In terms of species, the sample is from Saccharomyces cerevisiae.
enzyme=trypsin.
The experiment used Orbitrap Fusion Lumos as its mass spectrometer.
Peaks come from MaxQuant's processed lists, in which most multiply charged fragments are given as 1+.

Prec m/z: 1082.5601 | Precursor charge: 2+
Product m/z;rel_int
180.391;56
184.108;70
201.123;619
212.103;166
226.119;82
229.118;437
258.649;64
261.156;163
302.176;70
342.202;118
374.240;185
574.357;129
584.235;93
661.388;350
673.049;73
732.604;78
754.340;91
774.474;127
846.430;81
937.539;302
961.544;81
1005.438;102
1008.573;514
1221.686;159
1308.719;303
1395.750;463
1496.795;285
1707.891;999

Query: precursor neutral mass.
A neutral mass of 2163.106 Da follows from (m/z − 1.00728) × 2.

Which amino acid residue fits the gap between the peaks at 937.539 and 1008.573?
With a residue mass of 71.037, alanine (A) matches the gap of 71.034.

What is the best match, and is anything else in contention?
#1 DLLDPNTSSNVAYISSLLNK | almost certain

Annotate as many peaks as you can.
{"PN-CO internal": 184.108, "a2": 201.123, "PN internal": 212.103, "b2": 229.118, "y2": 261.156, "b3": 342.202, "y3": 374.240, "y5": 574.357, "y6": 661.388, "y7": 774.474, "y8": 937.539, "y9": 1008.573, "y11": 1221.686, "y12": 1308.719, "y13": 1395.750, "y14": 1496.795, "y16": 1707.891}

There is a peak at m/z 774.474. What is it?
m/z 774.474 is identified as y7, representing the last 7 residues (ISSLLNK), charge 1+.

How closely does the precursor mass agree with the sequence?
The error is -0.1 ppm, given a calculated m/z of 1082.5602.

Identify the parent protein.
Glucose N-acetyltransferase 1 (GNT1, Q12096), residues 131 to 150.